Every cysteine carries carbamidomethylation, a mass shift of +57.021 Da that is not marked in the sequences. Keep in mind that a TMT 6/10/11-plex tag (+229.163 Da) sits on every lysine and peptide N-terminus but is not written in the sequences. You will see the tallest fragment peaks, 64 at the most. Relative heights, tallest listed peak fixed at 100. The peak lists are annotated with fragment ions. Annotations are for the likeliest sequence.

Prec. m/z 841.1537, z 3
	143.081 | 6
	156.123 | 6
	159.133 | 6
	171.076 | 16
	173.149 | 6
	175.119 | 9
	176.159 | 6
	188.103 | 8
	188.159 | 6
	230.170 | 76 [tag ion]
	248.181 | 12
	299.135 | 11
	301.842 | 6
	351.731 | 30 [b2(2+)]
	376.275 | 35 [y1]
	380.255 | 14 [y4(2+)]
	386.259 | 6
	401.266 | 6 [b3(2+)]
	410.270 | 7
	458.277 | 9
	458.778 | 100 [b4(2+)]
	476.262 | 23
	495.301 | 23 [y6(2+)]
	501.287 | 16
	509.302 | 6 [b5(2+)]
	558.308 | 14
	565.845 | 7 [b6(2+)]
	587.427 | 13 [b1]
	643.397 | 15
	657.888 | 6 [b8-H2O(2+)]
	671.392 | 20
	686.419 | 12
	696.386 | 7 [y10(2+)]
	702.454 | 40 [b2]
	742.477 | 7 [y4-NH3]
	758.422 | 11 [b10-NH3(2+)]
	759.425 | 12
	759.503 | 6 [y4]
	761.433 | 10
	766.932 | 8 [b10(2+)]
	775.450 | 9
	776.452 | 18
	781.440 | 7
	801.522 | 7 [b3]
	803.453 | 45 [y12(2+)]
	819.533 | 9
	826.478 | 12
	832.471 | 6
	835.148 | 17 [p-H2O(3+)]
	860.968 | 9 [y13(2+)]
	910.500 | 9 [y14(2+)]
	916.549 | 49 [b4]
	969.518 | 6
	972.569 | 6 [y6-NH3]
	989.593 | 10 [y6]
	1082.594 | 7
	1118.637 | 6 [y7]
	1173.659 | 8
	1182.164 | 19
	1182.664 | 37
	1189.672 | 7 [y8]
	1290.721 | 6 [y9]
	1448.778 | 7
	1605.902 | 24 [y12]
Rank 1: KDVN(+0.98)TLTTAETENLRK
Confidence in the match: 0.99
Alternative assignments: -
Mods: deamidation on N4; Formula: C100[13C]12H192N25[15N]3O36; Monoisotopic mass: 2520.4368 Da; Precursor error: +1.0 ppm; Neutral mass: 2520.439 Da; Order taken from the database: T11-E12, N13-R15

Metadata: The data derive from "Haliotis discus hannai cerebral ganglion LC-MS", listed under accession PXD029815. The origin of the sample is Haliotis discus hannai. Conditions of this sample: run type: fraction series; material: cerebral ganglion; time of day: 00:00 (group D) and 12:00 (group L) mixed in TMT set. Proteins were digested with trypsin. MS instrument: LTQ FT | fragmentation: HCD.